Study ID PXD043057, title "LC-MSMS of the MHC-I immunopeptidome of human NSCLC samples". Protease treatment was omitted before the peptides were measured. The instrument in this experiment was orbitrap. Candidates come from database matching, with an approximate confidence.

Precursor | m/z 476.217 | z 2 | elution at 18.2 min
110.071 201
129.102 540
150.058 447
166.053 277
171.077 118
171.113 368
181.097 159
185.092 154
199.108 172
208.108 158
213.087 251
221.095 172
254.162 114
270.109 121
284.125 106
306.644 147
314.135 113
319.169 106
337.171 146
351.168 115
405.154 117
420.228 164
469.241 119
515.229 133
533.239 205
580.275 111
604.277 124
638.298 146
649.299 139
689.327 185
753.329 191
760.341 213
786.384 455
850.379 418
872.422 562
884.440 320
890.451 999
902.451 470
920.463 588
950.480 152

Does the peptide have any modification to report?
Yes, the peptide is modified: oxidation on M5.

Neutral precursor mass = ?
Applying (m/z − 1.00728) × 2 yields 950.419 Da.

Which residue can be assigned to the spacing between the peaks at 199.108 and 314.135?
The observed gap, 115.027, agrees with the residue mass of aspartate (D), 115.027.

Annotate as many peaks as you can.
150.058: y1
221.095: y2
420.228: y4
638.298: y6
753.329: y7
850.379: y8
199.108: b2
314.135: b3
689.327: y7-CH4SO
786.384: y8-CH4SO
181.097: b2-H2O
171.113: a2
284.125: int PDA

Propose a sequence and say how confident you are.
- TPDAM(+15.99)KAAM, probability 98%

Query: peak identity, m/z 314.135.
m/z 314.135 = b3; the first 3 residues (TPD), charge 1+.

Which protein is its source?
Ferritin light chain (FTL, P02792), residues 93 to 101.

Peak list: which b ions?
b2 and b3.

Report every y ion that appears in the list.
y1, y2, y4, y6, y7 and y8.